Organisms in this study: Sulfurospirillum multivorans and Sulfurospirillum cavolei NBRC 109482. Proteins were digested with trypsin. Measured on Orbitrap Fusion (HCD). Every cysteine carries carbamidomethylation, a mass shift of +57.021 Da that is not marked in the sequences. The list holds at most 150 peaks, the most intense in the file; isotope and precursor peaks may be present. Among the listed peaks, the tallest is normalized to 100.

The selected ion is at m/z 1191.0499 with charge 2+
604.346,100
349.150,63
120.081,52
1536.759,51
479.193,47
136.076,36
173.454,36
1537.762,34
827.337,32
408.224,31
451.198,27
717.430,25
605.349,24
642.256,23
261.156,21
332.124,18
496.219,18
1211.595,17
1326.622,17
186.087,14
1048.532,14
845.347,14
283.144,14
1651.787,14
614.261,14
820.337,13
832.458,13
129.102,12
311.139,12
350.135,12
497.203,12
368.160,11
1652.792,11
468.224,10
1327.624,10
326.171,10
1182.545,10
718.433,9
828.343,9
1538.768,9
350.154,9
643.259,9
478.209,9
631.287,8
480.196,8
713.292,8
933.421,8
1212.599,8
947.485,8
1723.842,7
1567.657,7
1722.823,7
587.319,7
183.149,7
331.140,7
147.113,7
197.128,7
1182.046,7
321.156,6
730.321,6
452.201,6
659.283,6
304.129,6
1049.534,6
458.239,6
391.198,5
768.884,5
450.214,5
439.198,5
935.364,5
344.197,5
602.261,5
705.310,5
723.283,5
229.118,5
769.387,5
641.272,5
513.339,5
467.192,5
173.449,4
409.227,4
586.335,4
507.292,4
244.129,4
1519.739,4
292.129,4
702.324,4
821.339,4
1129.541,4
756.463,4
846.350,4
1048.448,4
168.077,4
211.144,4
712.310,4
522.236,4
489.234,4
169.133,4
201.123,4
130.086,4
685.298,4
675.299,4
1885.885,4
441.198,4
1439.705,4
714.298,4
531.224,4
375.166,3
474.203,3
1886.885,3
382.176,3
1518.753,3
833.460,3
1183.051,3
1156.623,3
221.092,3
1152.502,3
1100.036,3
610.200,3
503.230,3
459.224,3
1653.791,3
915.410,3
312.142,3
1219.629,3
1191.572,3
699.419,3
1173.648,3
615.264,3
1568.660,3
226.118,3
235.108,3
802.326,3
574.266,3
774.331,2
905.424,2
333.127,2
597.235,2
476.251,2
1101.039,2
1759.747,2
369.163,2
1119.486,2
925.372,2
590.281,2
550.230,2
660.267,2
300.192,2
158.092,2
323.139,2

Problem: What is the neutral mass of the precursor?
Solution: Neutral mass: 2380.085 Da; formula: (m/z − 1.00728) × 2.

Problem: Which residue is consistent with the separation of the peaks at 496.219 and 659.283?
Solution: Subtraction gives 163.064, which matches the residue mass of tyrosine (Y) (163.063).

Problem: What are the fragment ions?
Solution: y1 +K 147.113, y2 +N 261.156, y3 +F 408.224, y4 +V 507.292, y5 +P 604.346, y6 +L 717.430, y7 +D 832.458, y8 +D 947.485, y9 +T 1048.532, y10 +Y 1211.595, y11 +D 1326.622, y12 +I 1439.705, y13 +P 1536.759, y13^2 768.884, y14 +D 1651.787, y15 +A 1722.823, y16 +Y 1885.885, b2 +QG 186.087, b3 +Y 349.150, b4 +F 496.219, b5 +Y 659.283, b6 +A 730.321, b7 +D 845.347, y1-H2O 129.102, y1-NH3 130.086, y2-NH3 244.129, y3-NH3 391.198, y5-NH3 587.319, y13-H2O 1518.753, y13-NH3 1519.739, b2-H2O 168.077, b3-H2O 331.140, b3-NH3 332.124, b4-H2O 478.209, b4-NH3 479.193, b5-H2O 641.272, b5-NH3 642.256, b6-H2O 712.310, b6-NH3 713.292, b7-H2O 827.337, b8-NH3 925.372, b10-H2O 1152.502, b15-H2O 1759.747, a2 158.092, a3 321.156, a4 468.224, a5 631.287, a6 702.324, precursor-H2O^2 1182.046, internal-PV-CO 169.133, internal-PI-CO 183.149, internal-PV 197.128, internal-ID-CO 201.123, internal-PI 211.144, internal-GY 221.092, internal-ID 229.118, internal-YA 235.108, internal-YF-CO 283.144, internal-YF 311.139, internal-DPI 326.171, internal-PVF 344.197, internal-YAD 350.135, internal-GYF 368.160, internal-FYA 382.176, internal-DPID 441.198, internal-PVFN 458.239, internal-YFY 474.203, internal-PIDY 489.234, internal-FYAD 497.203, internal-GYFY 531.224, internal-PIDYT 590.281, internal-PIDYTD 705.310, imm(F) 120.081, imm(Y) 136.076, internal-YF isotope 312.142, b3-NH3 isotope 333.127, b3 isotope 350.154, internal-GYF isotope 369.163, y3 isotope 409.227, b4-NH3 isotope 480.196, y5 isotope 605.349, b5-NH3 isotope 643.259, b6-NH3 isotope 714.298, y6 isotope 718.433, y13^2 isotope 769.387, b7-H2O isotope 828.343, y7 isotope 833.460, b7 isotope 846.350, y9 isotope 1049.534, precursor-H2O^2 isotope 1182.545, precursor-H2O^2 2nd isotope 1183.051, y10 isotope 1212.599, y11 isotope 1327.624, y13 isotope 1537.762, y13 2nd isotope 1538.768, y14 isotope 1652.792, y14 2nd isotope 1653.791, y16 isotope 1886.885

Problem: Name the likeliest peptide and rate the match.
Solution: QGYFYADPIDYTDDLPVFNK, probability 99%

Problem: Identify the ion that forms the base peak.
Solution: At m/z 604.346 the ion is y5, which denotes the last 5 residues (PVFNK), charge 1+.

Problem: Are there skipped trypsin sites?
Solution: There are none.